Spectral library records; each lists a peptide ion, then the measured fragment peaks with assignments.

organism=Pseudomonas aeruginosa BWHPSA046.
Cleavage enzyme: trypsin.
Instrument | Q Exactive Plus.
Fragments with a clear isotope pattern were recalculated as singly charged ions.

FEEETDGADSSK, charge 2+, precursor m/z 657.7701
120.081 1000 <F immonium>, 127.051 151, 136.076 311, 167.055 149, 175.120 154, 232.069 96, 241.086 102, 249.124 893 <a2>, 251.581 114, 277.119 734 <b2>,
308.124 429, 321.177 256 <y3>, 436.204 151 <y4>, 564.264 281 <y6>, 580.347 102, 614.431 206, 679.299 233, 780.337 411 <y8>, 909.381 320 <y9>, 913.303 110,
1020.412 130 <y10-H2O>, 1038.430 798 <y10>, 1262.309 132, 1345.082 125
How sure: high, 99%